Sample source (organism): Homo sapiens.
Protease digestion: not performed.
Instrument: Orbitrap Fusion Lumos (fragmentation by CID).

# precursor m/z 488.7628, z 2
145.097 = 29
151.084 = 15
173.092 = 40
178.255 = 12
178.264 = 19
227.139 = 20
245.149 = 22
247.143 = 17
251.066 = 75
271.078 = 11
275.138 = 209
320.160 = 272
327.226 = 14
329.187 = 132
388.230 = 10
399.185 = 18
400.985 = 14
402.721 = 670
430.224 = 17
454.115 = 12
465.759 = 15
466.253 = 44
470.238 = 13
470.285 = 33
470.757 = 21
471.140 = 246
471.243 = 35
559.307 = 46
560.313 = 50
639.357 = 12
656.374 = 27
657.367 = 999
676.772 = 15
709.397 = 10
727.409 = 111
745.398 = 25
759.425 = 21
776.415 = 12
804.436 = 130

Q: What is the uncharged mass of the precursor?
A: Neutral mass: 975.511 Da; formula: (m/z − 1.00728) × 2.

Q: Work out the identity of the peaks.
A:
y(6) 657.37
y(7)^2+ 402.72
b(3) 320.16
y(6)^2+ 329.19
y(7) 804.44
y(5) 560.31
b(2) 173.09
a(2) 145.10
b(7) 745.40
b(8)^2+ 430.22
b(5)-18 470.24
y(6)-18 639.36
y(3) 388.23

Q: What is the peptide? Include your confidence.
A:
* TAFPATRNV: confident, 99%

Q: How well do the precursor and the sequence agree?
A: From the calculated m/z, 488.7642, an error of -2.8 ppm follows.

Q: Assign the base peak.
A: m/z 657.367 is assigned as y(6), that is, the last 6 residues (PATRNV), charge 1+.